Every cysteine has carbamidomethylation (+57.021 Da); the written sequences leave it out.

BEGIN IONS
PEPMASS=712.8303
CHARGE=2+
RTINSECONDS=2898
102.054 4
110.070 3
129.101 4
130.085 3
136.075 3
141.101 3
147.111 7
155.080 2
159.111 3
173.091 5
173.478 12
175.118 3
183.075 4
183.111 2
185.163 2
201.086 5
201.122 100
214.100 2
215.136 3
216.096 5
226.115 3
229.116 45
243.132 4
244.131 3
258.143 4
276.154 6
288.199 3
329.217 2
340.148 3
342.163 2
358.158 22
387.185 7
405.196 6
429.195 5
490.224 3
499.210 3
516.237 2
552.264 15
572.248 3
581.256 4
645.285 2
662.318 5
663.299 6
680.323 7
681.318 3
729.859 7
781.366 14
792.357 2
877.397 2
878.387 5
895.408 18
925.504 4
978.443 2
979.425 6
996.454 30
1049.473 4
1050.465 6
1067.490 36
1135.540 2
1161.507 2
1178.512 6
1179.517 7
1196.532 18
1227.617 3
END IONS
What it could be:
1. DLEATNTQFEEK (prob. 99%)
PTMs: none; Molecular formula: C60H93N15O25; Theoretical neutral mass: 1423.6467 Da; Error: -0.5 ppm; Intensity explained: 81%; Bond coverage: 10 of 11; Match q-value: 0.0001; Species: Labeo rohita; Order not shown by the fragments: D1-L2
Fragment matches:
| m/z | ion |
|---|---|
| 147.111 | y1+ |
| 276.154 | y2+ |
| 405.196 | y3+ |
| 552.264 | y4+ |
| 680.323 | y5+ |
| 781.366 | y6+ |
| 895.408 | y7+ |
| 996.454 | y8+ |
| 1067.490 | y9+ |
| 1196.532 | y10+ |
| 229.116 | b2+ |
| 358.158 | b3+ |
| 429.195 | b4+ |
| 129.101 | y1-H2O+ |
| 130.085 | y1-NH3+ |
| 258.143 | y2-H2O+ |
| 387.185 | y3-H2O+ |
| 663.299 | y5-NH3+ |
| 877.397 | y7-H2O+ |
| 878.387 | y7-NH3+ |
| 978.443 | y8-H2O+ |
| 979.425 | y8-NH3+ |
| 1049.473 | y9-H2O+ |
| 1050.465 | y9-NH3+ |
| 1179.517 | y10-NH3+ |
| 340.148 | b3-H2O+ |
| 201.122 | a2+ |
| 155.080 | internal-AT-H2O |
| 173.091 | internal-AT |
| 183.075 | internal-EA-H2O |
| 201.086 | internal-EA |
| 215.136 | internal-LE-CO |
| 216.096 | internal-TN |
| 243.132 | internal-LE |
| 102.054 | E immonium |

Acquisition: Biological source: Labeo rohita. Proteins were proteolysed with trypsin. Peptides were fragmented with HCD and the spectra were recorded on Orbitrap Fusion.